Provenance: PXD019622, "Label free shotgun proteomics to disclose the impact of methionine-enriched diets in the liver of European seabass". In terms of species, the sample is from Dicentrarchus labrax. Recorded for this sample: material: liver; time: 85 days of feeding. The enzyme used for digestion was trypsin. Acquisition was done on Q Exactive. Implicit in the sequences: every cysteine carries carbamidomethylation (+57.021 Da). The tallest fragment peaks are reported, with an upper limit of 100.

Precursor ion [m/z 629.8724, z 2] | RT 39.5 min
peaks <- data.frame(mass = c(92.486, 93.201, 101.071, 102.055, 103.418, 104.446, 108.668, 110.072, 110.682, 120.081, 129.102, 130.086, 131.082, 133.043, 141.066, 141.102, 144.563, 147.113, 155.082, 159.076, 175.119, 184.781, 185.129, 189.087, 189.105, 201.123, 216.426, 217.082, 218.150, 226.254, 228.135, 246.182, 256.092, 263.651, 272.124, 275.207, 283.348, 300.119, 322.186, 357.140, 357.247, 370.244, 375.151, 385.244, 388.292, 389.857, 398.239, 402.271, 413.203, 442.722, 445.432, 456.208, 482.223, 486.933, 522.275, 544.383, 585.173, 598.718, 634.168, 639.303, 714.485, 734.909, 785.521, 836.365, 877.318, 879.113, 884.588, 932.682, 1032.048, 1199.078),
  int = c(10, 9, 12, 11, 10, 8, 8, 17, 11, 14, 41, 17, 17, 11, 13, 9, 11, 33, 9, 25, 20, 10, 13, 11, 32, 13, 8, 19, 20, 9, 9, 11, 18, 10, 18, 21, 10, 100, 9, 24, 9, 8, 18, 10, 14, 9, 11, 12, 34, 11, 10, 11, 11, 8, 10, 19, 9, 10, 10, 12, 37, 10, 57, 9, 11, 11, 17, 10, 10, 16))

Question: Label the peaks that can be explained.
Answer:
  147.113 y1 +K
  275.207 y2 +K
  388.292 y3 +I
  544.383 y5 +GV
  714.485 y7 +GI
  785.521 y8 +A
  884.588 y9 +V
  159.076 b2 +GT
  375.151 b4 +DT
  129.102 y1-H2O
  130.086 y1-NH3
  141.066 b2-H2O
  256.092 b3-H2O
  357.140 b4-H2O
  456.208 b5-H2O
  131.082 a2
  228.135 int VAG

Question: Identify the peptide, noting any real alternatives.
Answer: GTDTVAGIGVIKK
Match probability: 0.99
Runners-up: n/a